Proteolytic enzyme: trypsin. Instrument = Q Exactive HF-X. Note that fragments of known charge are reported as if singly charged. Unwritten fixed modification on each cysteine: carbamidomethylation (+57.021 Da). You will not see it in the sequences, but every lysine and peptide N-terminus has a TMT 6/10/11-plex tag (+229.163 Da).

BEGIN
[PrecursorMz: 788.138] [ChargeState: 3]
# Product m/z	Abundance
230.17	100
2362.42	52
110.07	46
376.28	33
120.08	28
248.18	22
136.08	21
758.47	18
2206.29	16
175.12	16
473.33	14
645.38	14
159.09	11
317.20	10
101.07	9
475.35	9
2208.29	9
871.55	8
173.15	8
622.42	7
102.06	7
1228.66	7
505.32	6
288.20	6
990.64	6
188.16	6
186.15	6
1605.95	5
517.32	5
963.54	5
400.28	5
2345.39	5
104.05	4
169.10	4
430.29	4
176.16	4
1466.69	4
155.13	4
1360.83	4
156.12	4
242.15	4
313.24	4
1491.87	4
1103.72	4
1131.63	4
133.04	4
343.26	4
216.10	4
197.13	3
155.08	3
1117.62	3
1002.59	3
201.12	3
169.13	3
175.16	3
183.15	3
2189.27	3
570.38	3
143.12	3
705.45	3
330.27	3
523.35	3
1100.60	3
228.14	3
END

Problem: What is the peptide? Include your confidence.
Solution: {"SLSQILMEQLQKEK": 0.99}

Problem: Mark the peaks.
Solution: 101.07: imm Q | 102.06: imm E | 104.05: imm M | 230.17: intact tag | 317.20: b1 | 376.28: y1 | 430.29: b2 | 505.32: y2 | 517.32: b3 | 645.38: b4 | 758.47: b5 | 871.55: b6 | 990.64: y4 | 1002.59: b7 | 1103.72: y5 | 1131.63: b8 | 1360.83: y7 | 1491.87: y8 | 2362.42: precursor

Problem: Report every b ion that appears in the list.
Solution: b1, b2, b3, b4, b5, b6, b7 and b8.